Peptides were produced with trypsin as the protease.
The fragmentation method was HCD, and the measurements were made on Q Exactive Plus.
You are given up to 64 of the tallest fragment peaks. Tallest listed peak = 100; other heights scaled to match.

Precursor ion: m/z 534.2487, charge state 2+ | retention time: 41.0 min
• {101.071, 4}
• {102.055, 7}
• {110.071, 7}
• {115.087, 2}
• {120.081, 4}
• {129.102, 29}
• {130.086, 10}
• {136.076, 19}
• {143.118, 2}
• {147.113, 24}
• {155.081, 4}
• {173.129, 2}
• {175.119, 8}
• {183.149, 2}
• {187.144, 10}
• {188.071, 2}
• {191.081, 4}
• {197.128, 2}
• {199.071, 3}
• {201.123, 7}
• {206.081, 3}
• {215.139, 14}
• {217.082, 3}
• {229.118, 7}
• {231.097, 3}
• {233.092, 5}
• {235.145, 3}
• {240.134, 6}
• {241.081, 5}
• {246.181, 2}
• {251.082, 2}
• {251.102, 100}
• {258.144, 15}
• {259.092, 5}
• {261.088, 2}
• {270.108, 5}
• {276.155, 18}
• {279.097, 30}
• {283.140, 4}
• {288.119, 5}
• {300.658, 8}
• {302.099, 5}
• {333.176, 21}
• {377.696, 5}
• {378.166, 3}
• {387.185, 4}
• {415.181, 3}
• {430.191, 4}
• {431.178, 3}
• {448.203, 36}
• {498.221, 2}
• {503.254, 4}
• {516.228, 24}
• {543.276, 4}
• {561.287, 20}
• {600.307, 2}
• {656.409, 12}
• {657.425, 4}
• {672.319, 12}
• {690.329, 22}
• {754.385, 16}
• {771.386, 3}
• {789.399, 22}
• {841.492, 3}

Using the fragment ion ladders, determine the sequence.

Converting the precursor at m/z 534.2487 (2+) to neutral mass gives 1066.483 Da.

Reading from the C-terminal end, the y series starts at water plus a proton (19.018):
y1 147.113: +128.095 = K
y2 276.155: +129.042 = E
y3 333.176: +57.021 = G
y4 448.203: +115.027 = maybe D
y5 561.287: +113.084 = L/I
y6 690.329: +129.042 = E
y7 789.399: +99.070 = V
Last y -> MH+ (whole peptide): 278.09 = a gap that fits D + Y, or F + M, or M + M(+15.99) (order open)

Reading the b ions from the N-terminus, with a proton (1.007) as the start:
b2 279.097: +278.090 = a gap that fits D + Y, or F + M, or M + M(+15.99) (order open)
b3 378.166: +99.069 = V

Sequence with mass gaps: <gap 278.090>VEL<gap 115.027>GEK. I and L are not distinguished.

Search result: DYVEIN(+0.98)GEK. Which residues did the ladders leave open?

Gap 278.090 -> DY (278.090)
Gap 115.027 -> N(+0.98) (115.027)
Its calculated mass is 1066.482 Da, and the precursor gives 1066.483.

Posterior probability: 99%
What each peak is: 147.11: y1, 276.16: y2, 333.18: y3, 448.20: y4, 561.29: y5, 690.33: y6, 789.40: y7, 279.10: b2, 378.17: b3, 129.10: y1-H2O, 130.09: y1-NH3, 258.14: y2-H2O, 430.19: y4-H2O, 431.18: y4-NH3, 543.28: y5-H2O, 672.32: y6-H2O, 771.39: y7-H2O, 261.09: b2-H2O, 251.10: a2, 201.12: int(VE-CO), 229.12: int(VE), 302.10: int(N(+0.98)GE), 415.18: int(EIN(+0.98)G), 102.06: imm. E, 136.08: imm. Y